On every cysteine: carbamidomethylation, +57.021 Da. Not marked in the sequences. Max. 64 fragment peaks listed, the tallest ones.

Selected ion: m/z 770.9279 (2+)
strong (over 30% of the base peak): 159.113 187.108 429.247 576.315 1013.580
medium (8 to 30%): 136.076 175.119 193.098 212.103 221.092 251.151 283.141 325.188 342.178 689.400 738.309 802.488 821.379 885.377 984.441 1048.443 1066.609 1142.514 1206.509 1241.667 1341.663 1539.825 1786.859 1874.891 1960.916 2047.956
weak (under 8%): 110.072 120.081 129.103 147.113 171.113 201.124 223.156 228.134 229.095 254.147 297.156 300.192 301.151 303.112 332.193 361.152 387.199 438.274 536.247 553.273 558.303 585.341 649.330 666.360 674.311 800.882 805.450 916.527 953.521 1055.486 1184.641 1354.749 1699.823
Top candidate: SVIGGNPNLIFPGQK 0.99
PTMs: none; Molecular formula: C70H113N19O20; Calculated mass: 1539.8409 Da; Precursor error: +0.2 ppm; Cleavages seen: 11 of 14; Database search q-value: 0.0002; From protein: Resuscitation-promoting factor RpfA (rpfA, A0ABY3Z5B2); Location: 213-227; Organism: Streptomyces rimosus; Stretches of unproven order: S1-V2, G5-N6, G13-Q14
Peaks accounted for:
ion	m/z
immonium F	120.081
y(1)-H2O	129.103
y(1)	147.113
a(2)	159.113
int(IG)	171.113
b(2)	187.108
int(NP)	212.103
int(NL)	228.134
int(GGN)	229.095
int(PGQ)	283.141
b(3)	300.192
int(PNL)	325.188
y(3)	332.193
int(IGGN)	342.178
y(4)	429.247
int(PNLI)	438.274
y(5)	576.315
int(PNLIF)	585.341
y(6)	689.400
y(7)	802.488
y(8)	916.527
y(9)	1013.580
y(11)	1184.641
y(12)	1241.667
y(13)	1354.749

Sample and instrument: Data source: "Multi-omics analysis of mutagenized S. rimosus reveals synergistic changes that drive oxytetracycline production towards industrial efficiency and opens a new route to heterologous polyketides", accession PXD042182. Sample species: Streptomyces rimosus subsp. rimosus. Digestion of the proteins employed trypsin. Data acquired on Q Exactive HF. Multiply charged fragments may be listed at their singly charged m/z, since the data were charge-deconvoluted.